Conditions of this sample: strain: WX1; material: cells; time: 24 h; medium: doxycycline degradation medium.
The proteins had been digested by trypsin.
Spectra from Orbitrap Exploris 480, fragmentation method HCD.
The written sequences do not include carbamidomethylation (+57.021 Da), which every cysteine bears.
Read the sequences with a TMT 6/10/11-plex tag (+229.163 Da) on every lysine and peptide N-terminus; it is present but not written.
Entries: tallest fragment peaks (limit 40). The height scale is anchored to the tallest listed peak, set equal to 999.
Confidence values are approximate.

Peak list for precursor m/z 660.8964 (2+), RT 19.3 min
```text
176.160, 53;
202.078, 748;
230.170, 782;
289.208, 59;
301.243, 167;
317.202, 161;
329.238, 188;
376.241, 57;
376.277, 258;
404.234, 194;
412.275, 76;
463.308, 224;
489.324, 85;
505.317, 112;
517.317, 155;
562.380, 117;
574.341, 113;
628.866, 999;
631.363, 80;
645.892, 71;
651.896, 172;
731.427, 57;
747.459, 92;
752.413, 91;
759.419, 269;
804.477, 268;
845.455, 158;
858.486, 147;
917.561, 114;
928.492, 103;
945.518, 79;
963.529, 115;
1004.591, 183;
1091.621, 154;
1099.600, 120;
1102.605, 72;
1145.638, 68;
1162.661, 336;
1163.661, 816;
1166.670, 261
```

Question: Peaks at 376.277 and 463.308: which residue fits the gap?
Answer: The residue matching the gap of 87.031 is serine (S), residue mass 87.032.

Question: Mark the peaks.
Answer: y1 +K at 376.277, y2 +S at 463.308, y3 +V at 562.380, y5 +GQ at 747.459, y6 +G at 804.477, y7 +L at 917.561, y8 +S at 1004.591, b1 +S at 317.202, b2 +S at 404.234, b3 +L at 517.317, b4 +G at 574.341, b5 +G at 631.363, b6 +Q at 759.419, b7 +V at 858.486, b8 +S at 945.518, b8-NH3 at 928.492, a1 at 289.208, a2 at 376.241, a3 at 489.324, a6 at 731.427, precursor-H2O++ at 651.896, whole tag at 230.170

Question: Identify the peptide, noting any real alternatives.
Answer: SSLGGQVSK (0.99)

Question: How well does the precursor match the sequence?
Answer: Against the calculated m/z of 660.8980, the error is -2.4 ppm.

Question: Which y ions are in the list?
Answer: y1, y2, y3, y5, y6, y7 and y8.

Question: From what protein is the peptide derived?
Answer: Membrane protein insertase YidC (yidC, A0A411DKB3, Chryseobacterium indologenes), residues 85 to 93.